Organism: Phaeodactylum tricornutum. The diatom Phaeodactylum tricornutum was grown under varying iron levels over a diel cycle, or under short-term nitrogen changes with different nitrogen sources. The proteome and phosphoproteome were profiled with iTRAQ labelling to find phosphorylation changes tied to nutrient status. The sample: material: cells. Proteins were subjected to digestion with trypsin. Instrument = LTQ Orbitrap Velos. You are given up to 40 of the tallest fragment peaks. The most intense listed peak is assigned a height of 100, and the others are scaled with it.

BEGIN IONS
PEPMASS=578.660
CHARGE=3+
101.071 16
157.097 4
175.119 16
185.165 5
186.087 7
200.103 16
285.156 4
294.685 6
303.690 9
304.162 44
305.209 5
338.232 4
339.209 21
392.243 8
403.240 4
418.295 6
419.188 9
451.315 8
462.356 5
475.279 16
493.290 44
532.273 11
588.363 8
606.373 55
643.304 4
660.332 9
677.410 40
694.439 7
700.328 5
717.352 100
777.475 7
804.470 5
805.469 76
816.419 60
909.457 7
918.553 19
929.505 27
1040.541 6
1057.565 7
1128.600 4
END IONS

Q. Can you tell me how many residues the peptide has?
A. 13 amino acid residues.

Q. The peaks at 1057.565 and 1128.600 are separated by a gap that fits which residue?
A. Observed 71.035, residue mass 71.037, matched to alanine (A).

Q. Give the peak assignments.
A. 175.119 y(1) +R, 304.162 y(2) +E, 419.188 y(3) +D, 532.273 y(4) +L, 660.332 y(5) +Q, 717.352 y(6) +G, 816.419 y(7) +V, 929.505 y(8) +L, 1057.565 y(9) +Q, 1128.600 y(10) +A, 392.243 b(1) +(+304.21)-S, 493.290 b(2) +T, 606.373 b(3) +I, 677.410 b(4) +A, 805.469 b(5) +Q, 918.553 b(6) +L, 643.304 y(5)-NH3, 700.328 y(6)-NH3, 1040.541 y(9)-NH3, 475.279 b(2)-H2O, 588.363 b(3)-H2O, 777.475 a(5), 157.097 internal VG, 186.087 internal GQ, 200.103 internal AQ, 285.156 internal VGQ, 101.071 Q immonium

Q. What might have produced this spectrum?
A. (+304.21)-STIAQLVGQLDER - 99%

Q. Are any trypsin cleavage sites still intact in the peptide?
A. None were missed.

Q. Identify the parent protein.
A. ATP synthase subunit alpha (PTTT1_LOCUS15819, A0A8J9S2W4), residues 223 to 235; the same sequence is also encoded elsewhere (other genes: 1).

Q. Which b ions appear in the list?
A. b1, b2, b3, b4, b5 and b6.

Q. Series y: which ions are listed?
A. y1, y2, y3, y4, y5, y6, y7, y8, y9 and y10.